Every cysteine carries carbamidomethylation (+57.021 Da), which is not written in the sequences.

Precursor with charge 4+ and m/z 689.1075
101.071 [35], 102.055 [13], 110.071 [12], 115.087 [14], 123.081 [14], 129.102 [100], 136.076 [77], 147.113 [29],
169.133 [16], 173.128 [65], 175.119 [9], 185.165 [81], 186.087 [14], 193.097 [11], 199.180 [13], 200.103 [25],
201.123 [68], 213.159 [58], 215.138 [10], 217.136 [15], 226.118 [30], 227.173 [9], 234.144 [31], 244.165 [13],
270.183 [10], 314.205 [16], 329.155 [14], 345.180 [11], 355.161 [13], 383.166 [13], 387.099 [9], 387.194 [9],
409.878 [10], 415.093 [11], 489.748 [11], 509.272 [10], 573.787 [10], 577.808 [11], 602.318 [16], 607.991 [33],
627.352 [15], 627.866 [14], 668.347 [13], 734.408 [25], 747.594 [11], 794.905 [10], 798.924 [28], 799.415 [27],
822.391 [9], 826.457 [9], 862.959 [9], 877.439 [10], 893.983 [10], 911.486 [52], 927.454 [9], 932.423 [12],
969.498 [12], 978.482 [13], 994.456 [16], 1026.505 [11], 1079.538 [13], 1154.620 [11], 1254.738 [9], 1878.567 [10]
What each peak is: 147.113: y1 +K, 234.144: y2 +S, 927.454: y8, 1026.505: y9 +V, 1154.620: y10 +K, 577.808: y10++, 627.352: y11++ +V, 734.408: y13++ +TL, 798.924: y14++ +E, 862.959: y15++ +Q, 911.486: y16++ +P, 607.991: y16+++, 213.159: b2 +VL, 129.102: y1-H2O, 345.180: y3-H2O, 509.272: b5-NH3, 799.415: b8-H2O, 969.498: b18-NH3++, 185.165: a2, 186.087: int NA, 200.103: int AQ, 215.138: int TL, 226.118: int PQ, 314.205: int TLV, 355.161: int PQE, 101.071: imm Q, 102.055: imm E, 110.071: imm H, 136.076: imm Y
Peptide call: VLAQNAGYDPQETLVKVQAEHVESK (prob. 90%)
Mass error: -0.8 ppm
Bonds covered: 11 of 24
Protein match: T-complex protein 1 subunit zeta-2 (CCT6B, Q92526)
Location: 450-474
Measured neutral mass: 2752.401 Da

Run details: organism=Homo sapiens. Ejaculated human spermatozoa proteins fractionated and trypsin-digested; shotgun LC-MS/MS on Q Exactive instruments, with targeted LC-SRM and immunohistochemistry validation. Peptides were produced with trypsin as the protease. Fragmented by HCD.